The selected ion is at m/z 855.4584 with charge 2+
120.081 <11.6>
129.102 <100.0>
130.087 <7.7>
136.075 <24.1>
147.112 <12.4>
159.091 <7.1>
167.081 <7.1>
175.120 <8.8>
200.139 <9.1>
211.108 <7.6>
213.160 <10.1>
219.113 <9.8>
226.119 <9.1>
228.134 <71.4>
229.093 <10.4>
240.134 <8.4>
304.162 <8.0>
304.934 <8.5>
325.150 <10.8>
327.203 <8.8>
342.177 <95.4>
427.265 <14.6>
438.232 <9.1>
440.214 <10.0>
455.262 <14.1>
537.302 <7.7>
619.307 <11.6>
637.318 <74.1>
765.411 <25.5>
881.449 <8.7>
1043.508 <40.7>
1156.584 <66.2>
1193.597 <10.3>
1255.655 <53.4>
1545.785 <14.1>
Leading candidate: LNNLVLYDKPTYEK
Chance of being right: 0.99
Molecular formula: C79H124N18O24; Precursor mass error: -0.8 ppm; Matched intensity: 87%; Bond coverage: 8 of 13; Protein match: 40S ribosomal protein S25 (DPMN_079627, A0A9D3YTG2); Species: Dreissena polymorpha
Ions assigned:
129.102,y(1)-H2O
130.087,y(1)-NH3
136.075,immonium Y
147.112,y(1)
200.139,a(2)
211.108,b(2)-NH3
213.160,internal LV
228.134,b(2)
229.093,internal NN
325.150,b(3)-NH3
327.203,internal NLV
342.177,b(3)
427.265,a(4)
438.232,b(4)-NH3
455.262,b(4)
537.302,b(9)++
619.307,y(5)-H2O
637.318,y(5)
765.411,y(6)
1043.508,y(8)
1156.584,y(9)
1255.655,y(10)
1545.785,b(13)-H2O

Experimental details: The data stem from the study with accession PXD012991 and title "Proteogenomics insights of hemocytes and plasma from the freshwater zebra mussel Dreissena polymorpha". Organism: Dreissena polymorpha. Cleavage enzyme: trypsin. What were the spectra measured on? Q Exactive.